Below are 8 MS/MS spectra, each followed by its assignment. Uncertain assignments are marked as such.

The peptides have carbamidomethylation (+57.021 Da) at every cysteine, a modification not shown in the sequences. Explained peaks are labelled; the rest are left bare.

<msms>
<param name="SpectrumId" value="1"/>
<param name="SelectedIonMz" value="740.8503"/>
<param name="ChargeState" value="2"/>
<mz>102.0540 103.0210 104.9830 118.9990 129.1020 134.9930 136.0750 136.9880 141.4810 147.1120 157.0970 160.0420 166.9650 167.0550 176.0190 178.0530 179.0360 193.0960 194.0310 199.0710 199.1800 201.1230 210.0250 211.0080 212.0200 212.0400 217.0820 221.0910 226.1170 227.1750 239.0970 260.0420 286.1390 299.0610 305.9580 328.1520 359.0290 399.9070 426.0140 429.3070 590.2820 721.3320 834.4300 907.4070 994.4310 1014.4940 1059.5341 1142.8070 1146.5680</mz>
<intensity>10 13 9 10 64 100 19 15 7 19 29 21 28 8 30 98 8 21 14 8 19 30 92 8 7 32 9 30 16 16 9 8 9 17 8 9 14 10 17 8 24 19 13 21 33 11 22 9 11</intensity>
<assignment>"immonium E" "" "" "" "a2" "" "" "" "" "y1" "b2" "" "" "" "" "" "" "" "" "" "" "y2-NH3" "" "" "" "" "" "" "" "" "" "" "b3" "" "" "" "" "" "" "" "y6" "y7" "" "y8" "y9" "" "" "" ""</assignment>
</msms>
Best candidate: GVESLSWMGNNSAK isolated at M+1 [99%]

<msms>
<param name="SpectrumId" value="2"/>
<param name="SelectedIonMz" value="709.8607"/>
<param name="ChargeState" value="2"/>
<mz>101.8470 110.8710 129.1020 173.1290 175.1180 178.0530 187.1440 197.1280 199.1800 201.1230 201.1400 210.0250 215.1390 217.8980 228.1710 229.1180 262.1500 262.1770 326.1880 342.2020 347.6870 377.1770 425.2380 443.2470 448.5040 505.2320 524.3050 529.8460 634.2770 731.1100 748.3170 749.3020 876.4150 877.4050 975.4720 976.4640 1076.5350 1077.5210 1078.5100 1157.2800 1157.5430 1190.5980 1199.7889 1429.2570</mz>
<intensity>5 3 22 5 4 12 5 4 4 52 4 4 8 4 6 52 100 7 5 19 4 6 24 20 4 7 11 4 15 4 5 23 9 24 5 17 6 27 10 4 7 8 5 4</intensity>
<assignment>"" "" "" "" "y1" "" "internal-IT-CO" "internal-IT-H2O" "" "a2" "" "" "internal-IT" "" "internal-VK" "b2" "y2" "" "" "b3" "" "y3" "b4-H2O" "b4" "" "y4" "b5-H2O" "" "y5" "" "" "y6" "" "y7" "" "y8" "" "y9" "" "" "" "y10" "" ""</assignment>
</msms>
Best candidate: DIITVKDEQN(deam)SR [99%]
Precursor error: +1.4 ppm
Protein match: Small ribosomal subunit protein uS4c (rps4, P56799)

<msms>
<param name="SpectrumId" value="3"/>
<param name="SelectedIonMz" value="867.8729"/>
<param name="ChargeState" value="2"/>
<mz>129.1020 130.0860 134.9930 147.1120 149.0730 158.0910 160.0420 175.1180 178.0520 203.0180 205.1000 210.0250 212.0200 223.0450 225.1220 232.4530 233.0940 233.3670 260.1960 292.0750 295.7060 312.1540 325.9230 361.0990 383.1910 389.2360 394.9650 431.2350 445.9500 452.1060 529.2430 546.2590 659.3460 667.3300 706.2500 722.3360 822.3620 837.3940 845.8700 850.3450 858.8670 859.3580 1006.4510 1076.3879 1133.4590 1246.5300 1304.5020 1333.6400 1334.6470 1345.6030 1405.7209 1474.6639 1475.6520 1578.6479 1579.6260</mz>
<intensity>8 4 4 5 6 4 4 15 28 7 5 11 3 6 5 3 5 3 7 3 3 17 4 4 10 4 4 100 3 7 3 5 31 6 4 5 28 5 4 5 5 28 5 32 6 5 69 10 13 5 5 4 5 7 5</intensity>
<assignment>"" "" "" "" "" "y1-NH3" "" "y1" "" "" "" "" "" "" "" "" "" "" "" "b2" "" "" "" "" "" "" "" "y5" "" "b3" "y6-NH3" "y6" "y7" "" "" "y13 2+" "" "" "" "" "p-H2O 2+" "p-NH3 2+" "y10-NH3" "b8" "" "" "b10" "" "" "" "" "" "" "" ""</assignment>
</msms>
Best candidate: MCCLFINDLDAGAGR plus a sodium ion in place of a proton (+21.982 Da), site not determined [40%]; something else [60%]

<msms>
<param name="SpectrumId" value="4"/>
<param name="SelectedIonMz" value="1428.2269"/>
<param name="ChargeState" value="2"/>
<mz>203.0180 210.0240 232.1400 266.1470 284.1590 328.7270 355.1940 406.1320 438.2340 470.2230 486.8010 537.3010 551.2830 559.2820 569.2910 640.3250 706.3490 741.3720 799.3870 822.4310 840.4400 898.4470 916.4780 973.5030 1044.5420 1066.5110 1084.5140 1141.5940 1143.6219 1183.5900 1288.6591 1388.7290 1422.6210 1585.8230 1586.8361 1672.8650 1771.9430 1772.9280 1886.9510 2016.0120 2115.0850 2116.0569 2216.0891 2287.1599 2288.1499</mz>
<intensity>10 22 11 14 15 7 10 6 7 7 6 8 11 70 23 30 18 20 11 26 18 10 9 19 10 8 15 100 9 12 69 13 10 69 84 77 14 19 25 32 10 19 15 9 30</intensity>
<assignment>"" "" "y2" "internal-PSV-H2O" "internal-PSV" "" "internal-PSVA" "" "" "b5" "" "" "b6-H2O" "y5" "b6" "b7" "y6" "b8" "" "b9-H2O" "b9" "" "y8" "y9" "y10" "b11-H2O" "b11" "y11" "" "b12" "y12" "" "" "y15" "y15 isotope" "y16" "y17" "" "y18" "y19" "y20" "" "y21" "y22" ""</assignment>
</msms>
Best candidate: LGDPSVATVEDVSPTVFPAGPLFPTEGR [99%]
Precursor error: +0.1 ppm

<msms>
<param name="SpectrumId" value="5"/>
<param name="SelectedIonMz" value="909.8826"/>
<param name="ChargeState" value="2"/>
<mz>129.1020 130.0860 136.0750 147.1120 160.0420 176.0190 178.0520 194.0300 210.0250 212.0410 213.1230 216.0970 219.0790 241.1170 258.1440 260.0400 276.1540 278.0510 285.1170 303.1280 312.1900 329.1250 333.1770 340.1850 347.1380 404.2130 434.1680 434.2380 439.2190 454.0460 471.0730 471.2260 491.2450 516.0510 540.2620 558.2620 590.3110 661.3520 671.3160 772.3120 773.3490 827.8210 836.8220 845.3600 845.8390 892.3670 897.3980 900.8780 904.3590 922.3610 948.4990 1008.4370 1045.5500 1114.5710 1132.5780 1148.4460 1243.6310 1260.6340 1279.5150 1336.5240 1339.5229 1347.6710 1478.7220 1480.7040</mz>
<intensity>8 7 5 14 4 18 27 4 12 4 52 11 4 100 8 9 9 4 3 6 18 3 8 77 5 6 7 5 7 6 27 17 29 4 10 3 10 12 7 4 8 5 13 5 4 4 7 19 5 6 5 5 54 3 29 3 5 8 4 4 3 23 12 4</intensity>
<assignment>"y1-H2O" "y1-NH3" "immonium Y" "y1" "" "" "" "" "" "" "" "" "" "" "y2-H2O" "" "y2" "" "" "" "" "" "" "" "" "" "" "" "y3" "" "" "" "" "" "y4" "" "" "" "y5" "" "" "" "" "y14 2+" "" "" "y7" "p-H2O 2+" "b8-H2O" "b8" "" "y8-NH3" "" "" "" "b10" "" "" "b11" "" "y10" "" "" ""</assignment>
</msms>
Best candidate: EGPPVFEQPEMTYEK and a calcium ion in place of two protons (+37.947 Da), position not fixed by the fragments [90%]

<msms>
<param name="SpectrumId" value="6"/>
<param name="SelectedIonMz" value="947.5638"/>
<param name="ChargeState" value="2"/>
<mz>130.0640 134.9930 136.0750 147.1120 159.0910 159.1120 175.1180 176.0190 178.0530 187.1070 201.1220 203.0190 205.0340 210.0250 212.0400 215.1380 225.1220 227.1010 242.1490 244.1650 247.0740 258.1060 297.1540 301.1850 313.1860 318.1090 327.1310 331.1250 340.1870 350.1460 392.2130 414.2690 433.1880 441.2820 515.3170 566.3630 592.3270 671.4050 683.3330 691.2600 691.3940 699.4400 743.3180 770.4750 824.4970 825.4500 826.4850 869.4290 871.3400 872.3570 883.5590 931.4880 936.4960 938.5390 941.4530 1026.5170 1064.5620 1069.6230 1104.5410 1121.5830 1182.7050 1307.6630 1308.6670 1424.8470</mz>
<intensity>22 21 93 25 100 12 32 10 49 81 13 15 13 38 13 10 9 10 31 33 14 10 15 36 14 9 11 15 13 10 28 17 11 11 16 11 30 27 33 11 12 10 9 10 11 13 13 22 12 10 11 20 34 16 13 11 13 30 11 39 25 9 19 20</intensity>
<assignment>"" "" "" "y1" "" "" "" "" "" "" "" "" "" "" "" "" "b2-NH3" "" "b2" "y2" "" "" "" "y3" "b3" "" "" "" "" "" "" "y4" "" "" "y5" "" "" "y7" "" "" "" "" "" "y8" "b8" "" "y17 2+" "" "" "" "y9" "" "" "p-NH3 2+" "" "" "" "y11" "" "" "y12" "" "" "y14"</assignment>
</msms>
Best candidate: LQAGVNKLADLVGVTLGPK isolated at M+1 [99%]

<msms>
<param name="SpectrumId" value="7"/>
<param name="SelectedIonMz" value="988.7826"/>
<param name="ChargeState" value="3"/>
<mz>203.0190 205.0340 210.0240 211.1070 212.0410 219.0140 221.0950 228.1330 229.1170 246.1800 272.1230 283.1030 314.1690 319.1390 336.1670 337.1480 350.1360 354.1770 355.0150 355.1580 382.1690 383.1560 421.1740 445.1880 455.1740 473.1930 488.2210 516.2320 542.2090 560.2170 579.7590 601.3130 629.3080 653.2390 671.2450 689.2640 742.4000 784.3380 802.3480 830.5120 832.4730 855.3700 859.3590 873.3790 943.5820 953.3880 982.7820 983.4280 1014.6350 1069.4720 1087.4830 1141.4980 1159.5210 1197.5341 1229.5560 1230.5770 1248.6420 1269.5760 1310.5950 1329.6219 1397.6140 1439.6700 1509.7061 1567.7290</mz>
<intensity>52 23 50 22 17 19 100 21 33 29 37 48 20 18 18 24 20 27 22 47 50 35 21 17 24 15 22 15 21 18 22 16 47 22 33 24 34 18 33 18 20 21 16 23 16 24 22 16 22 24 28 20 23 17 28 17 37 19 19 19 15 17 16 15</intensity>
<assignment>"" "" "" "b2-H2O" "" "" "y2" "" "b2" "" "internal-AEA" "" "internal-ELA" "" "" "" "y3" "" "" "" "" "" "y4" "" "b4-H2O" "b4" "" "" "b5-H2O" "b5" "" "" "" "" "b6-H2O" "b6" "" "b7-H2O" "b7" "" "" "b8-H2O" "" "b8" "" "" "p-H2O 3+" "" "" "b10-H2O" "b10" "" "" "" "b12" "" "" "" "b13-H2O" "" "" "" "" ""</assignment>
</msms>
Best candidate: EVEDSELADVAAVSAGNNDEIGNMIAEAM [90%]
Precursor error: +8.3 ppm
Protein match: Chaperonin 60 subunit beta 1, chloroplastic (CPN60B1, P21240)

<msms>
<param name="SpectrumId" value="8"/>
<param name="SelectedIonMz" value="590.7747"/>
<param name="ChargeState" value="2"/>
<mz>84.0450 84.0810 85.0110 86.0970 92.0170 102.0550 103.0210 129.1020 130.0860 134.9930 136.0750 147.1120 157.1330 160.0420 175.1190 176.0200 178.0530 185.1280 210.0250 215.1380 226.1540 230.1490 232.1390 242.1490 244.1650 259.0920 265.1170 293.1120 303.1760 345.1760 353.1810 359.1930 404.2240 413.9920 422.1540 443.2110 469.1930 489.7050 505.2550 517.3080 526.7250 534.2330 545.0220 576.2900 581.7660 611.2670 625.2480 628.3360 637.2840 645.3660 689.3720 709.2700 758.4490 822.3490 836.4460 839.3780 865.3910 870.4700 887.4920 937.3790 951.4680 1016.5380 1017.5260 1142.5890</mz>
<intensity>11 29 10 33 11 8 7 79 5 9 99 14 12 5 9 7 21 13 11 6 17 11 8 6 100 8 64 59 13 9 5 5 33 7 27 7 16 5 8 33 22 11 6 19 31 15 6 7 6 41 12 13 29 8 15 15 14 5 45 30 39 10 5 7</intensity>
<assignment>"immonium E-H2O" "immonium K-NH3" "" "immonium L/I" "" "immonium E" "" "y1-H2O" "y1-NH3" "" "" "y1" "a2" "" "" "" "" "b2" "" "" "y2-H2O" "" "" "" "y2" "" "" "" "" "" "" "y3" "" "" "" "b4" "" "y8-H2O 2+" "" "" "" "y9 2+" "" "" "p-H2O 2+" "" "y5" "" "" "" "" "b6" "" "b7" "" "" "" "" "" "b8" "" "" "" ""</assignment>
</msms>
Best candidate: LAEEIDIDPK plus a calcium ion in place of two protons (+37.947 Da), site not determined [90%]

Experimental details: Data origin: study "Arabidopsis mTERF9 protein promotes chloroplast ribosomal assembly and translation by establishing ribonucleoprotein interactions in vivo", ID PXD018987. The origin of the sample is Arabidopsis thaliana. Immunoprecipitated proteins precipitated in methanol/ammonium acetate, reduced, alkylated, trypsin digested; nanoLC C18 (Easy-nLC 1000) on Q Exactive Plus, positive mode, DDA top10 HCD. Enzyme used for proteolysis: trypsin.